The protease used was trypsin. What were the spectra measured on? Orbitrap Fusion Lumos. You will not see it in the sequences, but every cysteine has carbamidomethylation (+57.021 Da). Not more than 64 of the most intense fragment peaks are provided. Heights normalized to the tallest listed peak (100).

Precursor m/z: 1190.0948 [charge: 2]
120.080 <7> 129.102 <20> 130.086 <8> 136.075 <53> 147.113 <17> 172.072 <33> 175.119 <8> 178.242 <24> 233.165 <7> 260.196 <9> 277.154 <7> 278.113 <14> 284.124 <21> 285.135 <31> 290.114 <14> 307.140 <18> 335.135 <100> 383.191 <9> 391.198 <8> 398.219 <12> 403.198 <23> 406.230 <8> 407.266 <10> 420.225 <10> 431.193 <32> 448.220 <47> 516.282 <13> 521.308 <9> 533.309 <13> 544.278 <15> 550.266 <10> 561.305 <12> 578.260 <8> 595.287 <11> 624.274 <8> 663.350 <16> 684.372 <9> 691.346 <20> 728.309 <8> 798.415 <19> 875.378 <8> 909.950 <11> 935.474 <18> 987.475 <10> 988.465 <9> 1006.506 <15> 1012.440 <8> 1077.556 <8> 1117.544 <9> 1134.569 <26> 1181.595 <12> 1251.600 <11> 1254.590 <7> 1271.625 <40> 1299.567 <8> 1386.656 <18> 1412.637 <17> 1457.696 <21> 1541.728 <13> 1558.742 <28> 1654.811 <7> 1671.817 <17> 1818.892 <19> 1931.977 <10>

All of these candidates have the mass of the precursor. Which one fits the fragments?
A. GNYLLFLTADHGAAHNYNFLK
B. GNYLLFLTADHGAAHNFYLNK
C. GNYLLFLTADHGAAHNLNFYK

Final answer: A, GNYLLFLTADHGAAHNYNFLK.

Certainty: 0.99
Fragment ions:
y1: 147.11
y2: 260.20
y3: 407.27
y4: 521.31
y5: 684.37
y6: 798.42
y7: 935.47
y8: 1006.51
y9: 1077.56
y10: 1134.57
y11: 1271.63
y12: 1386.66
y13: 1457.70
y14: 1558.74
y15: 1671.82
y16: 1818.89
y16²⁺: 909.95
y17: 1931.98
b2: 172.07
b3: 335.14
b4: 448.22
b5: 561.31
y1-H2O: 129.10
y1-NH3: 130.09
y10-NH3: 1117.54
y15-NH3: 1654.81
b4-NH3: 431.19
b5-NH3: 544.28
b6-NH3: 691.35
a3: 307.14
a4: 420.23
a5: 533.31
p-NH3²⁺: 1181.60
int. YL: 277.15
int. NY: 278.11
int. NYL: 391.20
imm. F: 120.08
imm. Y: 136.08